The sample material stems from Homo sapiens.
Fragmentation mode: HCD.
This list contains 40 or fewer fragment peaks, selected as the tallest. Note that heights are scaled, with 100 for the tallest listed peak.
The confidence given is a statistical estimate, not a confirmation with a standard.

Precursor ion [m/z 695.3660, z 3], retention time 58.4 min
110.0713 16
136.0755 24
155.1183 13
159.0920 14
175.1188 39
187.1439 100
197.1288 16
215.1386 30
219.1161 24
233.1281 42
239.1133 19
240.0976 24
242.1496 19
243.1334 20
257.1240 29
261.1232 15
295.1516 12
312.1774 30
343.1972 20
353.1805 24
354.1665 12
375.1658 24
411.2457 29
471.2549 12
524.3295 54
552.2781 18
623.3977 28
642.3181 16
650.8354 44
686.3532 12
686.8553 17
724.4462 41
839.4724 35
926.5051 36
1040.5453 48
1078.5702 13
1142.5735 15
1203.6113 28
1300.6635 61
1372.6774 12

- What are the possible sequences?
  TLQQLEAPYNSDTVLVHR (99%)

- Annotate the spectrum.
  m/z 187.1439: a2
m/z 1300.6635: y11
m/z 524.3295: y4
m/z 1040.5453: y9
m/z 650.8354: y11(2+)
m/z 233.1281: internal PY-CO
m/z 724.4462: y6
m/z 175.1188: y1
m/z 926.5051: y8
m/z 839.4724: y7
m/z 215.1386: b2
m/z 312.1774: y2
m/z 257.1240: internal QQ
m/z 411.2457: y3
m/z 1203.6113: y10
m/z 623.3977: y5
m/z 375.1658: internal PYN
m/z 136.0755: Y immonium
m/z 343.1972: b3
m/z 243.1334: internal LE
m/z 242.1496: internal LQ
m/z 686.8553: y12(2+) iso1
m/z 110.0713: H immonium
m/z 197.1288: b2-H2O
m/z 642.3181: y11-NH3(2+)
m/z 261.1232: internal PY
m/z 686.3532: y12(2+)
m/z 295.1516: y2-NH3
m/z 471.2549: b4